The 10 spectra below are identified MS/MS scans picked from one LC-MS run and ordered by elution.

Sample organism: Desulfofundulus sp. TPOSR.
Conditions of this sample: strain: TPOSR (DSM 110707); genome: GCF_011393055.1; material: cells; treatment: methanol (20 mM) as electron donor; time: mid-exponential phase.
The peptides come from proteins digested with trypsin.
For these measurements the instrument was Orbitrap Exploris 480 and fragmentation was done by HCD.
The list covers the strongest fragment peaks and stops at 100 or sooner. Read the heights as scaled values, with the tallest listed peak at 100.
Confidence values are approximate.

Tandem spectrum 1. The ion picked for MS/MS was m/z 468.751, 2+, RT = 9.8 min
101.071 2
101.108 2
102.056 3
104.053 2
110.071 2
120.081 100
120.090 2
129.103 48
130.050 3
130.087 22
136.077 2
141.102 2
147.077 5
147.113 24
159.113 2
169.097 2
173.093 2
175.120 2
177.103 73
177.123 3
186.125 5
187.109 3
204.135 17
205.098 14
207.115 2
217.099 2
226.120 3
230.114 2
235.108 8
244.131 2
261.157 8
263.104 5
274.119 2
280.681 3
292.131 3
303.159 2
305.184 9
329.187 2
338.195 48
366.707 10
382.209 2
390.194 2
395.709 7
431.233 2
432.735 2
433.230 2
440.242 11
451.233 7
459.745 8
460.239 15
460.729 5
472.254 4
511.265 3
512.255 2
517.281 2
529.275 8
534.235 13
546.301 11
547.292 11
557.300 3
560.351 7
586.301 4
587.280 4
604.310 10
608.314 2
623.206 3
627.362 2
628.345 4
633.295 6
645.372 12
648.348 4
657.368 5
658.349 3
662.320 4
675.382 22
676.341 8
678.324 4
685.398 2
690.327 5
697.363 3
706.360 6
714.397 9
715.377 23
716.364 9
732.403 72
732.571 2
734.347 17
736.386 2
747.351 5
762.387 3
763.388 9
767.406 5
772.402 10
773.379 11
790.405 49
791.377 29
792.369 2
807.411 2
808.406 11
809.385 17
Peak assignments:
147.11 → y1 +K
261.16 → y2 +N
546.30 → y4 +RE
645.37 → y5 +V
732.40 → y6 +S
366.71 → y6²⁺
440.24 → y7²⁺ +F
205.10 → b2 +GF
292.13 → b3 +S
676.34 → b6 +VRE
129.10 → y1-H2O
130.09 → y1-NH3
244.13 → y2-NH3
529.28 → y4-NH3
627.36 → y5-H2O
628.35 → y5-NH3
714.40 → y6-H2O
715.38 → y6-NH3
431.23 → y7-H2O²⁺
274.12 → b3-H2O
177.10 → a2
648.35 → a6
459.75 → precursor-H2O²⁺
460.24 → precursor-NH3²⁺
159.11 → internal SV-CO
169.10 → internal SV-H2O
187.11 → internal SV
207.12 → internal FS-CO
217.10 → internal FS-H2O
235.11 → internal FS
472.25 → internal SVRE
101.11 → imm K
102.06 → imm E
120.08 → imm F
First choice: GFSVRENK
Probability: 99%
Formula: C40H65N13O13
Calculated monoisotopic mass: 935.4825 Da
Residues the ladder does not order: R5-E6

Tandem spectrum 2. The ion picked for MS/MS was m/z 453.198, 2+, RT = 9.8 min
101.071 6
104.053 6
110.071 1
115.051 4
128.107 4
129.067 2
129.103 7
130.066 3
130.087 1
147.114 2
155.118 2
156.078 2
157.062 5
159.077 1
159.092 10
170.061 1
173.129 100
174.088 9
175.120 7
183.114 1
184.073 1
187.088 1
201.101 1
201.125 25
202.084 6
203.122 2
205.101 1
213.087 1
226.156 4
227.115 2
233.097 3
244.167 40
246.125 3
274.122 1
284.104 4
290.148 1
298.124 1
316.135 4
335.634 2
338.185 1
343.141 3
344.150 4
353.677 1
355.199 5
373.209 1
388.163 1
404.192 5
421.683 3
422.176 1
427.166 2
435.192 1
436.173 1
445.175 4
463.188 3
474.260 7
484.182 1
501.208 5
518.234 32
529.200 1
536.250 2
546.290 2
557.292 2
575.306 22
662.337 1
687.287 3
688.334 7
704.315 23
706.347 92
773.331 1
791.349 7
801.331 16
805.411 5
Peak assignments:
175.12 → y1 +R
290.15 → y2 +D
404.19 → y3 +N
518.23 → y4 +N
704.32 → y5 +W
791.35 → y6 +S
202.08 → b2 +NS
388.16 → b3 +W
501.21 → y4-NH3
687.29 → y5-NH3
344.15 → y5-NH3²⁺
773.33 → y6-H2O
184.07 → b2-H2O
174.09 → a2
159.09 → imm W
First choice: NSWNNDR
Probability: 99%
Formula: C36H52N14O14
Calculated monoisotopic mass: 904.3787 Da
Residues the ladder does not order: none

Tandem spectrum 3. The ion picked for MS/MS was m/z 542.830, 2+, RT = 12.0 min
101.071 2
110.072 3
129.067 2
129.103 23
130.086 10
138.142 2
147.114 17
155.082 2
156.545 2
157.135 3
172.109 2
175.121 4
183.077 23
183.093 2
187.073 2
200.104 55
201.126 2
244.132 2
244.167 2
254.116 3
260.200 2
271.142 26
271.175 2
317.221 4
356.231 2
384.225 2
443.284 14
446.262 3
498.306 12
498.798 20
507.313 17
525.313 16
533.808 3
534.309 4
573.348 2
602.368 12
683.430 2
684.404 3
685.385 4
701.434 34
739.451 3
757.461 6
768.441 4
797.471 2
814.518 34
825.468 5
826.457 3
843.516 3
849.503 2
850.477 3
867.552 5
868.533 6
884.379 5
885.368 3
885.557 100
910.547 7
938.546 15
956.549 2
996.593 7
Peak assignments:
147.11 → y1 +K
260.20 → y2 +L
317.22 → y3 +G
446.26 → y4 +E
602.37 → y5 +R
701.43 → y6 +V
814.52 → y7 +I
885.56 → y8 +A
443.28 → y8²⁺
507.31 → y9²⁺ +Q
200.10 → b2 +AQ
271.14 → b3 +A
384.23 → b4 +I
768.44 → b7 +VRE
825.47 → b8 +G
938.55 → b9 +L
129.10 → y1-H2O
130.09 → y1-NH3
683.43 → y6-H2O
684.40 → y6-NH3
867.55 → y8-H2O
868.53 → y8-NH3
996.59 → y9-NH3
498.31 → y9-H2O²⁺
498.80 → y9-NH3²⁺
183.08 → b2-NH3
254.12 → b3-NH3
172.11 → a2
356.23 → a4
797.47 → a8
910.55 → a9
187.07 → internal EG
101.07 → imm Q
First choice: AQAIVREGLK
Probability: 99%
Formula: C47H85N15O14
Calculated monoisotopic mass: 1083.6400 Da
Residues the ladder does not order: none

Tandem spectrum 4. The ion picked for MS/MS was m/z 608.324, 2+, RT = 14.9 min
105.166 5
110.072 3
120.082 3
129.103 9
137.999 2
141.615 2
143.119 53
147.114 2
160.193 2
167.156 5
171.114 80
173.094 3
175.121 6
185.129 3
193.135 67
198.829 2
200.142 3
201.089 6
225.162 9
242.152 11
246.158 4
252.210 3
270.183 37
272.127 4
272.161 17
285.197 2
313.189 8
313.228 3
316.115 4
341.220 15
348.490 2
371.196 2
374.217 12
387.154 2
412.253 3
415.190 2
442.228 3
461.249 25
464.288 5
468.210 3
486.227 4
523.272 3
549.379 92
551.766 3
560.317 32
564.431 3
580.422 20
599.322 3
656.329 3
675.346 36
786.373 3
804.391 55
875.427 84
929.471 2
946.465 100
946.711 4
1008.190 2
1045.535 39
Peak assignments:
175.12 → y1 +R
246.16 → y2 +A
374.22 → y4 +GA
461.25 → y5 +S
560.32 → y6 +V
675.35 → y7 +D
804.39 → y8 +E
875.43 → y9 +A
946.47 → y10 +A
1045.54 → y11 +V
523.27 → y11²⁺
171.11 → b2 +AV
270.18 → b3 +V
341.22 → b4 +A
412.25 → b5 +A
656.33 → b7 +ED
786.37 → y8-H2O
143.12 → a2
313.23 → a4
599.32 → precursor-H2O²⁺
173.09 → internal AE-CO
201.09 → internal AE
242.15 → internal VAA
272.13 → internal AAE
316.12 → internal AED
371.20 → internal VAAE
387.15 → internal AAED
First choice: AVVAAEDVSGAAR
Probability: 99%
Formula: C50H86N16O19
Calculated monoisotopic mass: 1214.6255 Da
Residues the ladder does not order: A1-V2, G10-A11

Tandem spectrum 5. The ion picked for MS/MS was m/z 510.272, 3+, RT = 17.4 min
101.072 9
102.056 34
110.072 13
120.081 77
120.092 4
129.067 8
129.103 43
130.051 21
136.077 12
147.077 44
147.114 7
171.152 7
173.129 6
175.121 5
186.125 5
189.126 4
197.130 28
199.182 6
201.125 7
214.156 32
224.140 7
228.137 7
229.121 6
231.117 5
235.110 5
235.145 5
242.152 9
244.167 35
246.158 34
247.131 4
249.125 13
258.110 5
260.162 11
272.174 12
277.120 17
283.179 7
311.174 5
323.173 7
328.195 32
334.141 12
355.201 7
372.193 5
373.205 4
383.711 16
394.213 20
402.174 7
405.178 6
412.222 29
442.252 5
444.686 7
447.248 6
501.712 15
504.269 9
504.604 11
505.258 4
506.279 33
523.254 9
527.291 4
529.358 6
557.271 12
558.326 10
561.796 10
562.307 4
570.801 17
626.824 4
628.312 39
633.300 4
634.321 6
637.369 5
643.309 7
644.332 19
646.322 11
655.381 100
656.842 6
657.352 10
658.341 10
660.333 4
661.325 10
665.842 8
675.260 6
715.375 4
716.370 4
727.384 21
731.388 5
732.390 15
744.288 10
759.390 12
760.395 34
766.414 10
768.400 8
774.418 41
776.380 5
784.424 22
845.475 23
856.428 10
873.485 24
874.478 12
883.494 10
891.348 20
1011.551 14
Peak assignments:
147.11 → y1 +K
244.17 → y2 +P
373.21 → y3 +E
558.33 → y5 +GK
655.38 → y6 +P
328.20 → y6²⁺
784.42 → y7 +E
883.49 → y8 +V
442.25 → y8²⁺
1011.55 → y10 +GA
506.28 → y10²⁺
570.80 → y11²⁺ +E
644.33 → y12²⁺ +F
242.15 → b2 +QI
646.32 → b6
129.10 → y1-H2O
355.20 → y3-H2O
637.37 → y6-H2O
766.41 → y7-H2O
383.71 → y7-H2O²⁺
561.80 → y11-H2O²⁺
224.14 → b2-H2O
372.19 → b3-NH3
557.27 → b5-H2O
628.31 → b6-H2O
727.38 → b7-H2O
856.43 → b8-H2O
634.32 → b12-H2O²⁺
101.07 → a1
214.16 → a2
504.27 → precursor-H2O³⁺
504.60 → precursor-NH3³⁺
129.07 → internal GA
186.13 → internal GK
201.13 → internal VE-CO
228.14 → internal GAV
229.12 → internal VE
249.13 → internal FE-CO
258.11 → internal EGA
277.12 → internal FE
283.18 → internal PGK
334.14 → internal FEG
405.18 → internal FEGA
412.22 → internal EPGK
102.06 → imm E
120.08 → imm F
First choice: QIFEGAVEPGKEPK
Probability: 99%
Formula: C69H109N17O22
Calculated monoisotopic mass: 1527.7933 Da
Residues the ladder does not order: Q1-I2, G5-A6, G10-K11

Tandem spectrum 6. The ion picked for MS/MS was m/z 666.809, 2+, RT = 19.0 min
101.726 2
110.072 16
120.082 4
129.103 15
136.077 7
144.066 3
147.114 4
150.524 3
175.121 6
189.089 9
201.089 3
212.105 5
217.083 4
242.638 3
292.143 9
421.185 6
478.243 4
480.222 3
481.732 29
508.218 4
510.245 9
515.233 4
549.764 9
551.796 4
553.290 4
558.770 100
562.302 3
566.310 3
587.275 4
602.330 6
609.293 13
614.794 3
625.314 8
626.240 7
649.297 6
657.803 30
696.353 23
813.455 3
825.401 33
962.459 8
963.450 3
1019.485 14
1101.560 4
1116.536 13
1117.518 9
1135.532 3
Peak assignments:
175.12 → y1 +R
478.24 → y4 +TAM
625.31 → y5 +F
696.35 → y6 +A
825.40 → y7 +E
962.46 → y8 +H
481.73 → y8²⁺
1019.49 → y9 +G
510.25 → y9²⁺
1116.54 → y10 +P
558.77 → y10²⁺
609.29 → y11²⁺ +T
217.08 → b2 +DT
508.22 → b5 +PGH
549.76 → y10-H2O²⁺
189.09 → a2
480.22 → a5
657.80 → precursor-H2O²⁺
201.09 → internal EA
292.14 → internal PGH
421.19 → internal PGHE
110.07 → imm H
120.08 → imm F
First choice: DTPGHEAFTAMR
Probability: 99%
Formula: C56H85N17O19S
Calculated monoisotopic mass: 1331.5928 Da
Residues the ladder does not order: T9-M11

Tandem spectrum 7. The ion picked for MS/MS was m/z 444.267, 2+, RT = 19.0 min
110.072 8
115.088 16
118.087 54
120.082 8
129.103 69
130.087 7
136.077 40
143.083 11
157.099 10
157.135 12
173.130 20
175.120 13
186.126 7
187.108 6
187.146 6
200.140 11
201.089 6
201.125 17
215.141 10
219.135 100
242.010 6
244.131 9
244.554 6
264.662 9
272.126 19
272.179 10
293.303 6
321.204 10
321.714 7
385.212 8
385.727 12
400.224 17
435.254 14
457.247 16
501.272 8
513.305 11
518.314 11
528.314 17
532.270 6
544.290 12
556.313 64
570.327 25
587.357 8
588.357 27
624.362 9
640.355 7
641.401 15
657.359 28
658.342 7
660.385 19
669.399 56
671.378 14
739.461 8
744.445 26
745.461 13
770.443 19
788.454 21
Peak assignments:
118.09 → y1 +V
219.14 → y2 +T
788.45 → y8
157.10 → b2 +VG
400.22 → b4 +KD
457.25 → b5 +G
556.31 → b6 +V
669.40 → b7 +I
770.44 → b8 +T
385.73 → b8²⁺
201.13 → y2-H2O
129.10 → a2
641.40 → a7
186.13 → internal GK
187.15 → internal IT-CO
215.14 → internal IT
244.13 → internal KD
272.13 → internal DGV
385.21 → internal DGVI
First choice: VGKDGVITV
Probability: 99%
Formula: C39H70N10O13
Calculated monoisotopic mass: 886.5124 Da
Residues the ladder does not order: K3-D4

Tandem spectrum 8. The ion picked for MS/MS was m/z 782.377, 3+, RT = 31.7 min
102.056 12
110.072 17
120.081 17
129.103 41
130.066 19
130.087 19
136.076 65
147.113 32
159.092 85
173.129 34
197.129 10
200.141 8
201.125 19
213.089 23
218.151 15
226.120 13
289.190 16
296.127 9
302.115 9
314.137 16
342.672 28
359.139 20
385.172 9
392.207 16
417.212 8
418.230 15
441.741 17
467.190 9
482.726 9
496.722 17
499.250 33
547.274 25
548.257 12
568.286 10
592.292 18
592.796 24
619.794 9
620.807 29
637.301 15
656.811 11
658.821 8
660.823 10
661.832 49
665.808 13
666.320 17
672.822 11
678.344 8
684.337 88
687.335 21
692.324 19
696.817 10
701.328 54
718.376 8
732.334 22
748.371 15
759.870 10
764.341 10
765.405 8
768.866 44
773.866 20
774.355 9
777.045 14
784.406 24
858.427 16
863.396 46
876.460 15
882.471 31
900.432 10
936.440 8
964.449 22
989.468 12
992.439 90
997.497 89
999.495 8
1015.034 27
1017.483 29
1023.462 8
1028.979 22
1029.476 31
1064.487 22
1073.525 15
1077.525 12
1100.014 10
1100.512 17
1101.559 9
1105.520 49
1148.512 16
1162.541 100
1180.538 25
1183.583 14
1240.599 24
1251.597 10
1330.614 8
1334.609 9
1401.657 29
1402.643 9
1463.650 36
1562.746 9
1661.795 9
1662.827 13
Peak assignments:
147.11 → y1 +K
218.15 → y2 +A
289.19 → y3 +A
418.23 → y4 +E
547.27 → y5 +E
684.34 → y6 +H
342.67 → y6²⁺
392.21 → y7²⁺ +V
882.47 → y8 +V
441.74 → y8²⁺
997.50 → y9 +D
499.25 → y9²⁺
1183.58 → y10 +W
592.29 → y10²⁺
1240.60 → y11 +G
620.81 → y11²⁺
201.13 → b2 +SI
748.37 → b6
863.40 → b7 +D
992.44 → b8 +E
496.72 → b8²⁺
1105.52 → b9 +L
1162.54 → b10 +G
1463.65 → b12 +WD
732.33 → b12²⁺
1562.75 → b13 +V
1661.80 → b14 +V
964.45 → b16²⁺ +HE
1028.98 → b17²⁺ +E
1064.49 → b18²⁺ +A
1100.01 → b19²⁺ +A
129.10 → y1-H2O
130.09 → y1-NH3
200.14 → y2-H2O
666.32 → y6-H2O
765.41 → y7-H2O
999.50 → y17-H2O²⁺
1330.61 → b11-H2O
665.81 → b11-H2O²⁺
173.13 → a2
1077.53 → a9
302.12 → internal WD
359.14 → internal GWD
467.19 → internal HEEA
102.06 → imm E
110.07 → imm H
120.08 → imm F
159.09 → imm W
592.80 → y10²⁺ iso1
1029.48 → b17²⁺ iso1
1100.51 → b19²⁺ iso1
First choice: SIERFDDELGWDVVHEEAAK
Probability: 99%
Formula: C103H153N27O36
Calculated monoisotopic mass: 2344.0972 Da
Residues the ladder does not order: S1-I2, E3-D6

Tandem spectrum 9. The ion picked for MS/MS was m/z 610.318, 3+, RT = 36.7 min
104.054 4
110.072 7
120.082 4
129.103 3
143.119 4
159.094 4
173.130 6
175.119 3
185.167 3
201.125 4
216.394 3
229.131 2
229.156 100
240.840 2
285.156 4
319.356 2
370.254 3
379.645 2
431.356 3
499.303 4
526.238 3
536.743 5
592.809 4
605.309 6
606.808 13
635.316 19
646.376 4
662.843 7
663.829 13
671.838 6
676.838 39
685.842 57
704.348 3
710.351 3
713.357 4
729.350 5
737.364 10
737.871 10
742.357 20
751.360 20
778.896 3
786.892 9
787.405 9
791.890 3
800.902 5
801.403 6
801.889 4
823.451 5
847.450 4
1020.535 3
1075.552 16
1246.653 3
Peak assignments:
229.16 → y2 +PL
605.31 → b5
1075.55 → b9
606.81 → b10²⁺ +H
635.32 → b11²⁺ +G
685.84 → b12²⁺ +T
751.36 → b13²⁺ +M
800.90 → b14²⁺ +V
676.84 → b12-H2O²⁺
742.36 → b13-H2O²⁺
791.89 → b14-H2O²⁺
104.05 → imm M
110.07 → imm H
801.40 → b14²⁺ iso1
First choice: RYGLDLELDHGTMVPL
Probability: 90%
Formula: C81H129N21O25S
Calculated monoisotopic mass: 1827.9189 Da
Residues the ladder does not order: R1-D5, L6-D9, P15-L16

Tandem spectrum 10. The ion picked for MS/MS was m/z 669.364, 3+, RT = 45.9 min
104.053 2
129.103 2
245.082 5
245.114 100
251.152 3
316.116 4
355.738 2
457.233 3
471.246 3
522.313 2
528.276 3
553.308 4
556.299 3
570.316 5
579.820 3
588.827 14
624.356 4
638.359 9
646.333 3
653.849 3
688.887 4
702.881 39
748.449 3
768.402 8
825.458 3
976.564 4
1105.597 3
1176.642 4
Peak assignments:
245.11 → y2 +PE
251.15 → b2 +HI
748.45 → b7
976.56 → b9 +LD
1105.60 → b10 +E
553.31 → b10²⁺
1176.64 → b11 +A
588.83 → b11²⁺
638.36 → b12²⁺ +V
702.88 → b13²⁺ +E
768.40 → b14²⁺ +M
579.82 → b11-H2O²⁺
316.12 → internal DEA
471.25 → internal LLDE
104.05 → imm M
First choice: HIGKQALLDEAVEMLIPE
Probability: 99%
Formula: C89H148N22O28S
Calculated monoisotopic mass: 2005.0554 Da
Residues the ladder does not order: H1-I2, G3-L7, L8-D9, P17-E18